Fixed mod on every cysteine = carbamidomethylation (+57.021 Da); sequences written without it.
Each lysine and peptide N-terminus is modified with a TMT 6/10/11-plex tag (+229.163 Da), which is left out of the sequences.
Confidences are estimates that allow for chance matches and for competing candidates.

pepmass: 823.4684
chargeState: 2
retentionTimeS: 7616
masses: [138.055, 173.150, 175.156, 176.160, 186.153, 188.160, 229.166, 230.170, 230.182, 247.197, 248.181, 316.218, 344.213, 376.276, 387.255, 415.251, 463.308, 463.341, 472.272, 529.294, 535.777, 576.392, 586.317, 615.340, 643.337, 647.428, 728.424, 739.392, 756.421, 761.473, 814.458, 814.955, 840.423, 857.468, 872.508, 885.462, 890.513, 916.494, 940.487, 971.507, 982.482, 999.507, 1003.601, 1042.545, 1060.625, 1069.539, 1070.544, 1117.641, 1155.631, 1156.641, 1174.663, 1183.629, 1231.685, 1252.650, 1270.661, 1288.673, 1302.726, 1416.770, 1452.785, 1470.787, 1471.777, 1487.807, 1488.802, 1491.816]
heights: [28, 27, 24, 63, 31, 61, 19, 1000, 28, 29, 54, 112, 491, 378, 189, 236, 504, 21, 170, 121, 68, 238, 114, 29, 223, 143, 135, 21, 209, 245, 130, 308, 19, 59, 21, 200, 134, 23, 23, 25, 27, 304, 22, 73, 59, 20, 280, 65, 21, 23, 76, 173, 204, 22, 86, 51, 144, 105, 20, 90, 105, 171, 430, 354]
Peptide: NAGGGGLENALSK
Confidence in the match: 99%
Mods: only the fixed ones; Elemental formula: C64[13C]8H122N18[15N]2O23; Matched intensity: 79%; Bonds covered: 12 of 12; Protein: Immunity-related GTPase family Q protein (IRGQ, Q8WZA9); Residues: 356-368; Observed mass: 1644.922 Da
Fragment annotation:
ion	m/z
intact tag	230.170
y2	463.308
b1	344.213
y1	376.276
parent-NH3^2+	814.955
b9	999.507
b10	1070.544
y5	761.473
y3	576.392
b2	415.251
b6	643.337
b7	756.421
y11	1231.685
b8	885.462
a2	387.255
b11	1183.629
b3	472.272
y12	1302.726
y4	647.428
a7	728.424
y6	890.513
parent-H2O^2+	814.458
b4	529.294
b5	586.317
a1	316.218
b12	1270.661
y10	1174.663
a10	1042.545
y9	1117.641
y8	1060.625
a8	857.468
a6	615.340
b9-NH3	982.482
a9	971.507
a11 iso1	1156.641
y7	1003.601
b12-H2O	1252.650
a11	1155.631
b7-NH3	739.392
y6-H2O	872.508

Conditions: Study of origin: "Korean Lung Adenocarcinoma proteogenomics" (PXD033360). Sampled organism(s): Homo sapiens. The sample: material: lung tissue; clinical group: never-smoker lung adenocarcinoma without EGFR or ALK alteration; extract: tryptic peptides, high-pH reversed-phase fraction, global proteome; fraction: 19. Proteolysis: trypsin. Instrument: Q Exactive; fragmentation: HCD.